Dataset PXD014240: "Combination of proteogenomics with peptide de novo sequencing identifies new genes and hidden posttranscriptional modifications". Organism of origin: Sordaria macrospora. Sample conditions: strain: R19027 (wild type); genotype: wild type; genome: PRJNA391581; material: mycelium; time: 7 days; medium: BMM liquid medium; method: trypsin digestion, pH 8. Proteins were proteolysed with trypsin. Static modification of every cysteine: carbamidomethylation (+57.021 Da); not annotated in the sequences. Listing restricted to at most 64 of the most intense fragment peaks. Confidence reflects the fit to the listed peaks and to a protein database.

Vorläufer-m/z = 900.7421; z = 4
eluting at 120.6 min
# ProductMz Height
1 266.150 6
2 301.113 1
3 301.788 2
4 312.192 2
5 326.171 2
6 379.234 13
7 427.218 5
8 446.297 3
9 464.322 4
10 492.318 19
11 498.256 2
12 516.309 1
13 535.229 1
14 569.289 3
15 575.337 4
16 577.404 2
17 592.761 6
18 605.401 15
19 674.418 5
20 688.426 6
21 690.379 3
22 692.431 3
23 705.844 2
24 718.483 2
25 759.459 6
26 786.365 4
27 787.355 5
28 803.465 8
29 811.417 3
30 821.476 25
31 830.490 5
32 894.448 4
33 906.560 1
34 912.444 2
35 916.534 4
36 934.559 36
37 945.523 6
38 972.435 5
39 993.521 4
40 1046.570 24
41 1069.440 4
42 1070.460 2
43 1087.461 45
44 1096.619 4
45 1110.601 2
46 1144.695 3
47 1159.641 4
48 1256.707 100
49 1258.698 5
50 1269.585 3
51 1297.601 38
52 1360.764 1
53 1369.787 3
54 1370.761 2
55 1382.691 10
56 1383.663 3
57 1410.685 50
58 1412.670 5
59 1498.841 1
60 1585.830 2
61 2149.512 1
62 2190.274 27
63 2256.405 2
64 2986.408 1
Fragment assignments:
internal PPA 266.150
internal GQD 301.113
internal PIT 312.192
internal DPL 326.171
internal IPPA 379.234
internal SEIP 427.218
y4 446.297
internal PPALL 492.318
internal PITDA 498.256
b10-H2O 2+ 535.229
internal PITDAA 569.289
y5 575.337
b11 2+ 592.761
internal PPALLI 605.401
y6 688.426
b13 2+ 705.844
y7 759.459
b7 787.355
y8 830.490
y9 945.523
b9 972.435
y10 1046.570
b10 1087.461
y12 1256.707
b12 1297.601
y13 1369.787
a13 1382.691
b13 1410.685
y14 1498.841
y21 2190.274
Putative IDs:
1. ADDTRVEGQDPLIPPALLISEIPITDAALETVVK - 99%
Modifications: none
Chemical formula: C160H267N39O54
Intensity explained: 72%
Protein's organism: Sordaria macrospora
Neutral mass: 3598.939 Da